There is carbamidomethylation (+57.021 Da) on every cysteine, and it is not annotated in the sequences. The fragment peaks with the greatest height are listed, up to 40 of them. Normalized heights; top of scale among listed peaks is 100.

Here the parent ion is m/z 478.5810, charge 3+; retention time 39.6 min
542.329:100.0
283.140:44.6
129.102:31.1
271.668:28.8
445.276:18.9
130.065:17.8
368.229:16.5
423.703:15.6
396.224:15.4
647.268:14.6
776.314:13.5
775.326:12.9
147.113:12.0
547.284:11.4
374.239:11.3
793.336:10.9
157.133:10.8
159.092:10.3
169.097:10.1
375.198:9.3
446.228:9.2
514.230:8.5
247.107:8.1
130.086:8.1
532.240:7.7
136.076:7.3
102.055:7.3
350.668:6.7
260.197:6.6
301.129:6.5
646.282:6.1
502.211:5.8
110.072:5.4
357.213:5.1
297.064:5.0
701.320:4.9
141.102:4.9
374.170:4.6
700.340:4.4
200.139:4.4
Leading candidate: QYKEDEVPANLK - almost certain, 99%
Molecular formula: C63H100N16O22; Theoretical neutral mass: 1432.7198 Da; Precursor mass error: +0.9 ppm; Backbone bonds with an ion: 6 of 11; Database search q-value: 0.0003; Organism: Segatella baroniae; Neutral mass: 1432.721 Da
What each peak is: 102.055 imm(E), 129.102 y1-H2O, 130.086 y1-NH3, 136.076 imm(Y), 141.102 internal PA-CO, 147.113 y1, 169.097 internal PA, 260.197 y2, 271.668 y5++, 283.140 internal PAN, 357.213 y3-NH3, 374.239 y3, 396.224 internal PANL, 445.276 y4, 502.211 internal KEDE, 532.240 b4-NH3, 542.329 y5, 646.282 b5-H2O, 647.268 b5-NH3, 775.326 b6-H2O, 776.314 b6-NH3, 793.336 b6

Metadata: Source organism: Segatella baroniae B14. The sample: strain: B14; material: cells; medium: M2-B. Proteins were proteolysed with trypsin. Setup: Q Exactive HF, HCD.